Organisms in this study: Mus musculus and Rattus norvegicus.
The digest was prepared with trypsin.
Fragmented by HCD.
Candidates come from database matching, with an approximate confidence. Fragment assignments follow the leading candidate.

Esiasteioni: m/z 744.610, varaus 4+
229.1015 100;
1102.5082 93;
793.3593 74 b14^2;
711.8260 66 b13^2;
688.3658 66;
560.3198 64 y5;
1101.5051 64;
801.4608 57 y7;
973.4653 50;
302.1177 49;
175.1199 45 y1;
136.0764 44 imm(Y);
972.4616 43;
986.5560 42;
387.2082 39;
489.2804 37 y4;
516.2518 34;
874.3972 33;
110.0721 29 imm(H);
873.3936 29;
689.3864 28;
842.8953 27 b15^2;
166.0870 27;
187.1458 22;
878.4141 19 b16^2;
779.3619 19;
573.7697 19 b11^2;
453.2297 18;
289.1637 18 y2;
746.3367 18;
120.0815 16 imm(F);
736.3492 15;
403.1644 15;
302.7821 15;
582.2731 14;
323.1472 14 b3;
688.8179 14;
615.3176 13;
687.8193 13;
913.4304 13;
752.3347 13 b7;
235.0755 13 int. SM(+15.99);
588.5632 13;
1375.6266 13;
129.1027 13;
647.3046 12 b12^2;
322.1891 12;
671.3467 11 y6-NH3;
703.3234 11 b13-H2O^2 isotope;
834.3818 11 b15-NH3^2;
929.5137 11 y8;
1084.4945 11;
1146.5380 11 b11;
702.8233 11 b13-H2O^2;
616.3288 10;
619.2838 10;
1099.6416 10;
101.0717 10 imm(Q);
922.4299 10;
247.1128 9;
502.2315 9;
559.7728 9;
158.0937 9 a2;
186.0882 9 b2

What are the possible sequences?
  NAHSENVHTGVFEYVASM(+15.99)GQLQASINR (confidence 99%)

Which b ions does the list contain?
b2, b3, b7, b11, b12, b13, b14, b15 and b16.